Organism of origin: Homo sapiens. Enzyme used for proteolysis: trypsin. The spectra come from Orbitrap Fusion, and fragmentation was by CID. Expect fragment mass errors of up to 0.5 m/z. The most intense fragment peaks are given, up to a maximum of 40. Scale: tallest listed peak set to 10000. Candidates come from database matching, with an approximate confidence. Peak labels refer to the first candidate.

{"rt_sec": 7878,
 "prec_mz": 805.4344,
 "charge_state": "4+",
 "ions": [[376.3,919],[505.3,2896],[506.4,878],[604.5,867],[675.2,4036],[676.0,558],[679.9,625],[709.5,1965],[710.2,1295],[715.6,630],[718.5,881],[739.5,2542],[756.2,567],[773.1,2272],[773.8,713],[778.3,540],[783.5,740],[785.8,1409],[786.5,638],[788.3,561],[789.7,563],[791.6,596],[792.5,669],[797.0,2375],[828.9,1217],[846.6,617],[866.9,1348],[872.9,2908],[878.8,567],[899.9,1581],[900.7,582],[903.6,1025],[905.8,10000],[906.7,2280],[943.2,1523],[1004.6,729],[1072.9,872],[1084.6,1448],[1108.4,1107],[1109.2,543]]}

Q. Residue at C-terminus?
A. Residue: lysine (K).

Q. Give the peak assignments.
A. {"y1": 376.3, "y2": 505.3, "y2 iso1": 506.4, "y3": 604.5, "b8^2+": 675.2, "y4": 718.5, "y13-18^2+": 797.0, "y5": 846.6, "y6": 903.6, "b12^2+": 943.2, "y7": 1004.6, "b15^2+": 1072.9, "b16^2+": 1108.4}

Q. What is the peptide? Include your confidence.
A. [TMT6plex]-ELADK[TMT6plex]YGIPYFETSAATGQNVEK[TMT6plex] 99%

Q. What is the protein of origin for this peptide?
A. Ras-related protein Rab-27B (RAB27B, O00194), residues 150 to 172.

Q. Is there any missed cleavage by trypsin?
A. The missed-cleavage count is 1, with no cut after K5.

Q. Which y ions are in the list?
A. y1, y2, y3, y4, y5, y6 and y7.

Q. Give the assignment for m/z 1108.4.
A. The signal at m/z 1108.4 is annotated b16^2+: the first 16 residues (ELADKYGIPYFETSAA), charge 2+.